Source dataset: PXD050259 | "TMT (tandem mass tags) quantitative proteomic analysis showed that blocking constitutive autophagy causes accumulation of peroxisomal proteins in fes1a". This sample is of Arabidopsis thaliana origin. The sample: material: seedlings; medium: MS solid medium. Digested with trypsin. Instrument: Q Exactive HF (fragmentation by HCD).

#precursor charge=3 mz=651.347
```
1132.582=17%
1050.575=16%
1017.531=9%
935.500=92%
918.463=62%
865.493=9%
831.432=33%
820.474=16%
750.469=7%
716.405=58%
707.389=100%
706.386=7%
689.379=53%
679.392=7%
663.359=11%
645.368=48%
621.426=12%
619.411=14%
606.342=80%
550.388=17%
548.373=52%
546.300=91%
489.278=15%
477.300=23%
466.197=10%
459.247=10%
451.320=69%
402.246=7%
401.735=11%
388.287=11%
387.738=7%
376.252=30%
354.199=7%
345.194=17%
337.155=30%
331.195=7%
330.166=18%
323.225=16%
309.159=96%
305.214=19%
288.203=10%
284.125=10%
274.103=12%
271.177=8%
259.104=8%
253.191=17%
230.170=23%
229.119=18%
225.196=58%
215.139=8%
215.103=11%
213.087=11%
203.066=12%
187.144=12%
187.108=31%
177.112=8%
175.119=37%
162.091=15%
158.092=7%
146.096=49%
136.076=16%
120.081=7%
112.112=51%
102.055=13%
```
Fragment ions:
* 102.055 = immonium E
* 158.092 = y1-NH3
* 175.119 = y1
* 187.108 = VS internal
* 187.144 = TI-CO internal
* 203.066 = SD internal
* 215.103 = DV internal
* 215.139 = TI internal
* 229.119 = ID internal
* 259.104 = GSN internal
* 271.177 = y2-NH3
* 274.103 = SDA internal
* 288.203 = y2
* 305.214 = cleaved tag
* 330.166 = TID internal
* 376.252 = b1
* 402.246 = y3
* 477.300 = b2
* 489.278 = y4
* 546.300 = y5
* 606.342 = b3
* 645.368 = y6
* 679.392 = a4
* 689.379 = b4-H2O
* 707.389 = b4
* 716.405 = y7
* 820.474 = b5
* 831.432 = y8
* 918.463 = y9
* 935.500 = b6
* 1017.531 = y10
Proposed sequence: [+304.2071]-ATETIDVSDAVGSNIR
Certainty: near certain, 99%
Calculated mass: 1951.0183 Da
Backbone bonds with an ion: 15 of 15
Neutral mass: 1951.019 Da